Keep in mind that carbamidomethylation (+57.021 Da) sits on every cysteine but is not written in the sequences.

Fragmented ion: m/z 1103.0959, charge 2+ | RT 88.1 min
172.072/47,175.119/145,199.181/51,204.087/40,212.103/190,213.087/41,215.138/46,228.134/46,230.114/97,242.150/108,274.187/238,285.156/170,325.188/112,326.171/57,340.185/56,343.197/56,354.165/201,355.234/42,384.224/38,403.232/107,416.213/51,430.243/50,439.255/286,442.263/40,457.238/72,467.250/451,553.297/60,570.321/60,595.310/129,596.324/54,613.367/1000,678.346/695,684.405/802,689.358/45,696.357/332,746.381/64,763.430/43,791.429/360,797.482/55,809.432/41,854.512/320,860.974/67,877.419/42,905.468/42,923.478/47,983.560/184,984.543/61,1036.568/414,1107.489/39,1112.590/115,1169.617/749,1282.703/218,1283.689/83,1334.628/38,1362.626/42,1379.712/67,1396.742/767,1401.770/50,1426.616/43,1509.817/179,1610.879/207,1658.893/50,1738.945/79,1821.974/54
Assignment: (pyro)-QELIQTINLGEEGIAPLEVR
Certainty: near certain, 99%
Mods: cyclisation to pyroglutamate on the N-terminus; Chemical formula: C97H161N25O33; Bond coverage: 16 of 19; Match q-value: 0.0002; Protein: Methanethiol oxidase (PSYICH_LOCUS7203, A0A9P0CVX5); Protein positions: 237-256; Organism: Psylliodes chrysocephalus
Peaks accounted for:
613.367 → y5
684.405 → y6
1396.742 → y13
1169.617 → y11
678.346 → b6-H2O
467.250 → b4
1036.568 → b9
791.429 → b7-H2O
696.357 → b6
854.512 → y8
439.255 → a4
274.187 → y2
1282.703 → y12
1610.879 → y15
354.165 → b3
212.103 → QT-H2O internal
983.560 → y9
1509.817 → y14
285.156 → NLG internal
175.119 → y1
595.310 → b5
1112.590 → y10
325.188 → IQT-H2O internal
242.150 → IQ internal
403.232 → y3
230.114 → QT internal
1738.945 → y16
457.238 → QTIN internal
1379.712 → y13-NH3
860.974 → y16-H2O(2+)
326.171 → a3
343.197 → IQT internal
340.185 → PLE internal
797.482 → y7
923.478 → b8
215.138 → TI internal
228.134 → IN internal
355.234 → LIQ internal
905.468 → b8-H2O
809.432 → b7
213.087 → a2
442.263 → TINL internal

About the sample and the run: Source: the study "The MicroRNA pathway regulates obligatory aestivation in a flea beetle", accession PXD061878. Sample organism: Psylliodes chrysocephalus. Conditions of this sample: material: whole body, adult females (pool of 4). Digestion protease: trypsin. MS instrument: Q Exactive | fragmentation: HCD.